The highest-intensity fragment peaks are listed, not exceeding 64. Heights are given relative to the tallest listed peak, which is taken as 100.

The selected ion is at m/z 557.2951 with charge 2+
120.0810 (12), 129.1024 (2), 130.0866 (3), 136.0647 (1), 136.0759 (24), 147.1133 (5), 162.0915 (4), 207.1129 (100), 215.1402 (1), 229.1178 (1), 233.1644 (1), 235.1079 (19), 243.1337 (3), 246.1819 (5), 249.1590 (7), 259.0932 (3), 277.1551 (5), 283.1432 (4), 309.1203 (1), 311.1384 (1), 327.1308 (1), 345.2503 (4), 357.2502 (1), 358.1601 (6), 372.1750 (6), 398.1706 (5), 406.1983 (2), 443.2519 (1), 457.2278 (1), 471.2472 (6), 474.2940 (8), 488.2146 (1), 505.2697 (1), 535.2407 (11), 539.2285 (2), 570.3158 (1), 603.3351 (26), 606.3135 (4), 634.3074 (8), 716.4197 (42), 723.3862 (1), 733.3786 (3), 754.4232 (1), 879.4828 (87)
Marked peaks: 147.1133 [y(1) +K], 246.1819 [y(2) +V], 345.2503 [y(3) +V], 474.2940 [y(4) +E], 603.3351 [y(5) +E], 716.4197 [y(6) +L], 879.4828 [y(7) +Y], 235.1079 [b(2) +SF], 398.1706 [b(3) +Y], 129.1024 [y(1)-H2O], 130.0866 [y(1)-NH3], 505.2697 [y(8)-NH3^2], 207.1129 [a(2)], 215.1402 [LE-CO internal], 229.1178 [EV internal], 243.1337 [LE internal], 249.1590 [YL-CO internal], 259.0932 [EE internal], 277.1551 [YL internal], 283.1432 [FY-CO internal], 311.1384 [FY internal], 358.1601 [EEV internal], 372.1750 [LEE internal], 406.1983 [YLE internal], 457.2278 [EEVV internal], 471.2472 [LEEV internal], 535.2407 [YLEE internal], 120.0810 [F immonium], 136.0759 [Y immonium]
Best candidate: SFYLEEVVK
Assignment confidence: 0.99
Other contenders: none close
PTMs: none
Chemical formula: C53H80N10O16
Calculated mass: 1112.5754 Da
Mass error: +0.2 ppm
Cleavages seen: 7 of 8
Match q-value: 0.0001
Residues whose order the peaks leave open: S1-F2

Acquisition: Organisms in this study: Spodoptera frugiperda and Trichoplusia ni. Digest: trypsin. Fragment peaks have been charge-reduced to 1+ wherever their charge could be determined.